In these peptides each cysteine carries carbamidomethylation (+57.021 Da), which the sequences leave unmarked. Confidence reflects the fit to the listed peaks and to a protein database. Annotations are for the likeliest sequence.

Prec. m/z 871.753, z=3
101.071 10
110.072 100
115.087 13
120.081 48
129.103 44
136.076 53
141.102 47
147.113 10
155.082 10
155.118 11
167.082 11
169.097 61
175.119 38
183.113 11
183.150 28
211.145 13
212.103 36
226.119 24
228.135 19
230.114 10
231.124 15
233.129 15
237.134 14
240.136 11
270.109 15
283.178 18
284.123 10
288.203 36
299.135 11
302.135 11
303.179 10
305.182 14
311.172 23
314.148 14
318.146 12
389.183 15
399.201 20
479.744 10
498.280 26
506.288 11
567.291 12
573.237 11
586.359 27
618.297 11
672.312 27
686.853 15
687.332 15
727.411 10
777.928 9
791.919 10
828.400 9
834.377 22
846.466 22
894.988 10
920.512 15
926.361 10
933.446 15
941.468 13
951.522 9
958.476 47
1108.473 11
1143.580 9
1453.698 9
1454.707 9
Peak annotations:
y4 399.201
y9 834.377
y10 +V 933.446
y12 +PI 1143.580
b2 +AP 169.097
b4 +YG 389.183
b7 +PIK 727.411
b11^2+ 567.291
y7-H2O 672.312
b3-H2O 314.148
b8-H2O 846.466
b14-H3PO4^2+ 686.853
b16-H3PO4^2+ 791.919
a2 141.102
internal PGD 270.109
internal PYG 318.146
imm(H) 110.072
imm(F) 120.081
imm(Y) 136.076
Putative IDs:
  APYGPIKHPGDIGS[Phospho]PIVGSGSFHVGS, probable
Modifications: phosphorylation on S14; Theoretical neutral mass: 2612.2425 Da; Intensity explained: 42%; Cleavages seen: 8 of 25; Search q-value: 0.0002; Species: Neurospora crassa; Order not fixed by the main ion series: A1-P2, Y3-G4, P5-K7, H8-D11, I12-S14, P15-I16, G18-F22, H23-S26

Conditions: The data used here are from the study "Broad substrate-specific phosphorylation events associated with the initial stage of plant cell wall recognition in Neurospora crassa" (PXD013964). Sample origin: Neurospora crassa. The sample: strain: FGSC 2489; genotype: wild type; medium: Vogel's salts, pre-grown on 2% sucrose; treatment: D-glucose; dose: 2 mM; time: 2 minute; extract: IMAC phosphopeptide enrichment. Protease: trypsin. What were the spectra measured on? Q Exactive.